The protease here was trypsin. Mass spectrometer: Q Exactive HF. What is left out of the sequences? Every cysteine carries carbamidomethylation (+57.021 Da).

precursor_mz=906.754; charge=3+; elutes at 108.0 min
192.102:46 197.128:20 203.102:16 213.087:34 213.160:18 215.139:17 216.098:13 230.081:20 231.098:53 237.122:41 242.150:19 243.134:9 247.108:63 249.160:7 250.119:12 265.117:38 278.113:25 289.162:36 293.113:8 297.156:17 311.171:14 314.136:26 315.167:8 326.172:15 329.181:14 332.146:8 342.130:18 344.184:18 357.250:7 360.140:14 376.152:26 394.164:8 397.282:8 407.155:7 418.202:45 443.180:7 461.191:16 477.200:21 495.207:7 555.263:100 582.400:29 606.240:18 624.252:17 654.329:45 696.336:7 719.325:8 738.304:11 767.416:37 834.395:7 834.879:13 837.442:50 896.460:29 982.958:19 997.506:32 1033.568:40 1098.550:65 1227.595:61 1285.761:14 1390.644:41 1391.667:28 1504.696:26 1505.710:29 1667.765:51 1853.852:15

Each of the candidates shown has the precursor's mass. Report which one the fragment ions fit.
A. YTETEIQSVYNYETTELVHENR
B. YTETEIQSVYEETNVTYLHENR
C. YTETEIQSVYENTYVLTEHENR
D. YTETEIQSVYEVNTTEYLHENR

A, i.e. YTETEIQSVYNYETTELVHENR. Counting the matched b and y ions gives 18 for A, 12 for B, 13 for C and 12 for D.

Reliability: confident
Annotated peaks: 555.263 = y_4, 1098.550 = y_9, 247.108 = b_2-18, 1227.595 = y_10, 231.098 = TE internal, 1667.765 = y_13, 418.202 = y_3, 654.329 = y_5, 237.122 = a_2, 1390.644 = y_11, 265.117 = b_2, 767.416 = y_6, 289.162 = y_2, 213.087 = TE-18 internal, 997.506 = y_8, 896.460 = y_7, 1505.710 = y_12+i, 1504.696 = y_12, 314.136 = TET-18 internal, 376.152 = b_3-18, 278.113 = YN internal, 477.200 = b_4-18, 982.958 = y_16-17(2+), 242.150 = IQ internal, 606.240 = b_5-18, 342.130 = ETE-18 internal, 344.184 = TEI internal, 213.160 = LV internal, 215.139 = EI-28 internal, 624.252 = b_5, 297.156 = QSV-18 internal, 461.191 = TETE internal, 203.102 = TT internal, 326.172 = TEI-18 internal, 1853.852 = y_15, 329.181 = IQS internal, 311.171 = IQS-18 internal, 360.140 = ETE internal, 216.098 = QS internal, 250.119 = YN-28 internal, 243.134 = EI internal, 719.325 = b_6-18, 332.146 = TET internal, 394.164 = b_3, 315.167 = QSV internal, 293.113 = YE internal, 407.155 = NYE internal, 834.395 = y_13(2+), 495.207 = b_4